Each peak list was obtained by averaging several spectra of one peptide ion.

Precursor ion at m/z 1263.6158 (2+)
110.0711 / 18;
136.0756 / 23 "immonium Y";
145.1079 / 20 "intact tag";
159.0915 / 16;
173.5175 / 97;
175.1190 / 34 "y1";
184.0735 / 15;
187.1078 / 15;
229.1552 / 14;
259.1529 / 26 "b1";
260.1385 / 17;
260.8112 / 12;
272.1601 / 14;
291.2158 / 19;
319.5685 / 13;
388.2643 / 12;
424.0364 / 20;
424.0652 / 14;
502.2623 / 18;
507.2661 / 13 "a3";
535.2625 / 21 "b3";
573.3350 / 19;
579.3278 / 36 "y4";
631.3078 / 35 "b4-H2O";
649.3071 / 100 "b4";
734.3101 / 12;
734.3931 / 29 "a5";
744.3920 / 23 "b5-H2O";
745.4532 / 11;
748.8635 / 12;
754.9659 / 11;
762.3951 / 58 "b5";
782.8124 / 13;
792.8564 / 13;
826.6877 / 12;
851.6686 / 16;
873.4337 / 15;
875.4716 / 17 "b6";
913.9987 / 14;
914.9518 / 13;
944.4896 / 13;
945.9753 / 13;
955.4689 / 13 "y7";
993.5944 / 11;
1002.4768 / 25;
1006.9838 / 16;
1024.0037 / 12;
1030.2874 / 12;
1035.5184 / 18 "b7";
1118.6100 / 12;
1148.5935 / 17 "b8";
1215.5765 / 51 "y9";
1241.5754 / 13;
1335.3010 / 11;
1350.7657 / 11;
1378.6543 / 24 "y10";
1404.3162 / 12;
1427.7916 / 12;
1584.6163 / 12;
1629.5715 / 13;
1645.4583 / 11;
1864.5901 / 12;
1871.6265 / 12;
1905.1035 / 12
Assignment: [iTRAQ4plex]-NFENILC[Carbamidomethyl]LYPYFNDYQLR
Reliability: 0.99
Close rivals: n/a
Modifications: an iTRAQ 4-plex tag on the N-terminus and carbamidomethylation on C7; Intensity explained: 44%; Backbone bonds with an ion: 11 of 17

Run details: The sample analysed here came from Plasmodium falciparum. The method of fragmentation was HCD.